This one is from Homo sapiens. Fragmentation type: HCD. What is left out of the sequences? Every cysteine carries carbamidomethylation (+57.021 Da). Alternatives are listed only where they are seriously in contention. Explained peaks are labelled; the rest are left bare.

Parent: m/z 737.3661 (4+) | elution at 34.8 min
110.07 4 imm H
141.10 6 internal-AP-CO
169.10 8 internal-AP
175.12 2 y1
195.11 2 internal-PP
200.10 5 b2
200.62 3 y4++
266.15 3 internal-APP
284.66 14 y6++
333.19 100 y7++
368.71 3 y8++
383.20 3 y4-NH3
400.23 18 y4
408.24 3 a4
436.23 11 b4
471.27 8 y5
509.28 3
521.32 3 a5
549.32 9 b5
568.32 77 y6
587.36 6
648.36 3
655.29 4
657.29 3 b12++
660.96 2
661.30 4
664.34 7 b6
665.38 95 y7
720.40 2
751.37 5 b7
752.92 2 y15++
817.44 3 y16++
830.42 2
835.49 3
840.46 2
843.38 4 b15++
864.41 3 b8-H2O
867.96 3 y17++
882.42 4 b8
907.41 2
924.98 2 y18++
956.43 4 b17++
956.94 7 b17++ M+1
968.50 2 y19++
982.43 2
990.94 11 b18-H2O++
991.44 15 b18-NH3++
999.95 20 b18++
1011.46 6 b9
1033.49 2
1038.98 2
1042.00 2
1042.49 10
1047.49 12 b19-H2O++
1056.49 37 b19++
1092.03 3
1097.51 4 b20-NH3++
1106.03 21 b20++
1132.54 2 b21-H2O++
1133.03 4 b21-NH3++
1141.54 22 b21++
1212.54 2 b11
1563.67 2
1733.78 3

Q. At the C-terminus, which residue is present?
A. R (arginine).

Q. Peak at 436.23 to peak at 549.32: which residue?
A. The peaks are 113.09 apart, matching leucine or isoleucine (L/I) with residue mass 113.08.

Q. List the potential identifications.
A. AQVHLDSMESNTESRPESLVAPPAPAGR
How sure: near certain

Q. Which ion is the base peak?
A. The peak at m/z 333.19 comes from y7++, that is, the last 7 residues (PPAPAGR), charge 2+.

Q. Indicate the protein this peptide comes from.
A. Photoreceptor-specific nuclear receptor (NR2E3, Q9Y5X4), residues 128 to 155.

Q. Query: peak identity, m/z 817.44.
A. That's y16++ at m/z 817.44, in other words the last 16 residues (ESRPESLVAPPAPAGR), charge 2+.

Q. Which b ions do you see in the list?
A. b2, b4, b5, b6, b7, b8, b9, b11, b12, b15, b17, b18, b19, b20 and b21.